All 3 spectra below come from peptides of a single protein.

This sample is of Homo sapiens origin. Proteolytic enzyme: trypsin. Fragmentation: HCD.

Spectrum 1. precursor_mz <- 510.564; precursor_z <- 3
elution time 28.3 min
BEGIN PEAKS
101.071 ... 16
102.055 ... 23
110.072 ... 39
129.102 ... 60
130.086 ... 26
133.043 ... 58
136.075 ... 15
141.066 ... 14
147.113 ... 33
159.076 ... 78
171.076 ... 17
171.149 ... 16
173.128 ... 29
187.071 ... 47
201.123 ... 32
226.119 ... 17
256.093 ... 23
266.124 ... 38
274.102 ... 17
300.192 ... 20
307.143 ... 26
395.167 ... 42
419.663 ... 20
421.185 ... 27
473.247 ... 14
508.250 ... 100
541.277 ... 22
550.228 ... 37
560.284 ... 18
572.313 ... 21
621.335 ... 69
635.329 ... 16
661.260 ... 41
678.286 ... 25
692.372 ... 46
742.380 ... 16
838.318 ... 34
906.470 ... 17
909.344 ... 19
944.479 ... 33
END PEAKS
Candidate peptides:
1) HQELLAC[Carbamidomethyl]QENC[Carbamidomethyl]K (0.99)
Ion assignments:
BEGIN PEAKS
101.071 ... 16 Imm-Q
102.055 ... 23 Imm-E
110.072 ... 39 Imm-H
129.102 ... 60 y1-18
130.086 ... 26 y1-17
133.043 ... 58 Imm-C(cam)
136.075 ... 15 unassigned
141.066 ... 14 unassigned
147.113 ... 33 y1
159.076 ... 78 unassigned
171.076 ... 17 unassigned
171.149 ... 16 unassigned
173.128 ... 29 unassigned
187.071 ... 47 unassigned
201.123 ... 32 unassigned
226.119 ... 17 unassigned
256.093 ... 23 unassigned
266.124 ... 38 b2
274.102 ... 17 unassigned
300.192 ... 20 unassigned
307.143 ... 26 y2
395.167 ... 42 b3
419.663 ... 20 y6^2
421.185 ... 27 y3
473.247 ... 14 unassigned
508.250 ... 100 b4
541.277 ... 22 unassigned
550.228 ... 37 y4
560.284 ... 18 unassigned
572.313 ... 21 unassigned
621.335 ... 69 b5
635.329 ... 16 unassigned
661.260 ... 41 y5-17
678.286 ... 25 y5
692.372 ... 46 b6
742.380 ... 16 unassigned
838.318 ... 34 y6
906.470 ... 17 unassigned
909.344 ... 19 unassigned
944.479 ... 33 unassigned
END PEAKS

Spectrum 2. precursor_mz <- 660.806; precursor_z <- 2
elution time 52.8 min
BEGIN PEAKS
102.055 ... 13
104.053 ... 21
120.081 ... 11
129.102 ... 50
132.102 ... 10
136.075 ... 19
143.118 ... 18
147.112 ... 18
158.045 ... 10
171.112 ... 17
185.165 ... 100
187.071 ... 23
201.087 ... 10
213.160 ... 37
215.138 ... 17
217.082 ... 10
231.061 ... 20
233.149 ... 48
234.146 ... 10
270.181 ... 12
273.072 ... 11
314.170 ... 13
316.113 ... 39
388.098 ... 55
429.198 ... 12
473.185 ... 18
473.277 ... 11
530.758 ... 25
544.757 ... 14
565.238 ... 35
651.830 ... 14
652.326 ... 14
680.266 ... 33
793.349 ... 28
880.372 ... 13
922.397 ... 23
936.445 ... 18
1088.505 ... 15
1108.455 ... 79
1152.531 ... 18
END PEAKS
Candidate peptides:
1) VLGEELDGC[Carbamidomethyl]NSK (0.99)
Ion assignments:
BEGIN PEAKS
102.055 ... 13 Imm-E
104.053 ... 21 unassigned
120.081 ... 11 unassigned
129.102 ... 50 y1-18
132.102 ... 10 unassigned
136.075 ... 19 unassigned
143.118 ... 18 unassigned
147.112 ... 18 y1
158.045 ... 10 unassigned
171.112 ... 17 unassigned
185.165 ... 100 a2
187.071 ... 23 unassigned
201.087 ... 10 unassigned
213.160 ... 37 b2
215.138 ... 17 unassigned
217.082 ... 10 unassigned
231.061 ... 20 unassigned
233.149 ... 48 unassigned
234.146 ... 10 y2
270.181 ... 12 b3
273.072 ... 11 unassigned
314.170 ... 13 unassigned
316.113 ... 39 int. GEE
388.098 ... 55 unassigned
429.198 ... 12 int. LGEE
473.185 ... 18 unassigned
473.277 ... 11 unassigned
530.758 ... 25 unassigned
544.757 ... 14 unassigned
565.238 ... 35 y5
651.830 ... 14 unassigned
652.326 ... 14 unassigned
680.266 ... 33 y6
793.349 ... 28 y7
880.372 ... 13 unassigned
922.397 ... 23 y8
936.445 ... 18 unassigned
1088.505 ... 15 unassigned
1108.455 ... 79 y10
1152.531 ... 18 unassigned
END PEAKS

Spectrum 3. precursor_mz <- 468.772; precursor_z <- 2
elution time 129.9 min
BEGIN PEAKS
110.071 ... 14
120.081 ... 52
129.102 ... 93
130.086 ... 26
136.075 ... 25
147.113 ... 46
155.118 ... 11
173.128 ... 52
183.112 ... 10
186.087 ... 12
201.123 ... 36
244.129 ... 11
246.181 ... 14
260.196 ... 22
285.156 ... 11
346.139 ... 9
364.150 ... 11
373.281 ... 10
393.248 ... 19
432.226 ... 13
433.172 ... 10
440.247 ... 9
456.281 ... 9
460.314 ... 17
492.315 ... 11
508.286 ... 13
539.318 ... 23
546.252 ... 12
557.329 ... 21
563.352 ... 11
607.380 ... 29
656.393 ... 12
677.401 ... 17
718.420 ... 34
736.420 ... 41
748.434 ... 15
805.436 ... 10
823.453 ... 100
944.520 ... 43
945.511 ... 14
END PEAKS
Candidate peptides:
1) LSEFSLLK (0.99)
Ion assignments:
BEGIN PEAKS
110.071 ... 14 unassigned
120.081 ... 52 Imm-F
129.102 ... 93 y1-18
130.086 ... 26 y1-17
136.075 ... 25 unassigned
147.113 ... 46 y1
155.118 ... 11 unassigned
173.128 ... 52 a2
183.112 ... 10 b2-18
186.087 ... 12 unassigned
201.123 ... 36 b2
244.129 ... 11 unassigned
246.181 ... 14 unassigned
260.196 ... 22 y2
285.156 ... 11 unassigned
346.139 ... 9 int. SEF-18
364.150 ... 11 int. SEF
373.281 ... 10 y3
393.248 ... 19 unassigned
432.226 ... 13 unassigned
433.172 ... 10 unassigned
440.247 ... 9 unassigned
456.281 ... 9 unassigned
460.314 ... 17 y4
492.315 ... 11 unassigned
508.286 ... 13 unassigned
539.318 ... 23 unassigned
546.252 ... 12 b5-18
557.329 ... 21 unassigned
563.352 ... 11 unassigned
607.380 ... 29 y5
656.393 ... 12 unassigned
677.401 ... 17 unassigned
718.420 ... 34 unassigned
736.420 ... 41 y6
748.434 ... 15 unassigned
805.436 ... 10 y7-18
823.453 ... 100 y7
944.520 ... 43 unassigned
945.511 ... 14 unassigned
END PEAKS

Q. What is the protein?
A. Nesprin-1 (SYNE1, Q8NF91).